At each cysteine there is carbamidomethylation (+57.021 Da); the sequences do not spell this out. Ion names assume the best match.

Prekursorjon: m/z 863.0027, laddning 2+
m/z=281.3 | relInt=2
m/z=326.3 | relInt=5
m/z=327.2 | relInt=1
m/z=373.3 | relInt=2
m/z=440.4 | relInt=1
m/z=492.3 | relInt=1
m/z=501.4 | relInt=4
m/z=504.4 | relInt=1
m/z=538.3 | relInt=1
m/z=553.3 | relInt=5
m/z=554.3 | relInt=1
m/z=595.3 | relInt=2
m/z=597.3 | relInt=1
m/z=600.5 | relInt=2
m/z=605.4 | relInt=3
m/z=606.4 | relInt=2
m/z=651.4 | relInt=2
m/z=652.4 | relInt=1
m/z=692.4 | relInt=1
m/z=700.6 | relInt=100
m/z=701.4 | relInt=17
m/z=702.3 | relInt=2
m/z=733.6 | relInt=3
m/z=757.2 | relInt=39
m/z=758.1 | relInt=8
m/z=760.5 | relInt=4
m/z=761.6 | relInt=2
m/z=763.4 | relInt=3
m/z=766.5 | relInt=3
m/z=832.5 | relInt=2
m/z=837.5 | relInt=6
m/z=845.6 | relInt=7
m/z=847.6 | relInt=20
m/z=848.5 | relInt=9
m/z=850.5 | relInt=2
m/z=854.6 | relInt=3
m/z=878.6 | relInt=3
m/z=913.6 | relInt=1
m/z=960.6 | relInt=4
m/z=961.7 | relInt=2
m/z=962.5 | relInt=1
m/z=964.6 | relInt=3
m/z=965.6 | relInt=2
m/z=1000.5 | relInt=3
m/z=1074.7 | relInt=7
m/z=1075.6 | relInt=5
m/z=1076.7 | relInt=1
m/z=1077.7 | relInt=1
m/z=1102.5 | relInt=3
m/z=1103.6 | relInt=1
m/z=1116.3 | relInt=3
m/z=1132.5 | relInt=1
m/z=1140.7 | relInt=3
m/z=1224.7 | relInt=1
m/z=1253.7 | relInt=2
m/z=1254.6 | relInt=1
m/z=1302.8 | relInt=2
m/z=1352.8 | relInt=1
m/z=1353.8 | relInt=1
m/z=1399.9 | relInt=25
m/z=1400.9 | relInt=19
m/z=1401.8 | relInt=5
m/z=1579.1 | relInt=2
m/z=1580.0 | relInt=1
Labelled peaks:
y12^2: 700.6
y13^2: 757.2
y12: 1399.9
y7: 847.6
y12 iso1: 1400.9
y7 iso1: 848.5
y9: 1074.7
y9 iso1: 1075.6
b3: 326.3
y8: 960.6
y6: 760.5
y4: 501.4
b8: 878.6
a8: 850.5
y3: 373.3
b6: 651.4
y6 iso1: 761.6
y8 iso1: 961.7
y5: 600.5
b11: 1224.7
b12: 1352.8
Likeliest peptide: VLLPS[+27.9949]INISCVQLIK (0.85)
PTMs: formylation on S5
Matched intensity: 69%
Protein: SWI/SNF chromatin-remodeling complex subunit SWI1 (SWI1, P09547)
Protein's organism: Saccharomyces cerevisiae
Neutral mass: 1723.991 Da

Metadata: Material from Saccharomyces cerevisiae was analysed. Sample conditions: material: Snf2-GFP affinity purification; extract: GFP nanobody pull-down, in-gel trypsin digest. Digest: trypsin. The peptides were measured on Orbitrap Fusion. Low-resolution MS/MS; allow 0.5 m/z on fragment masses.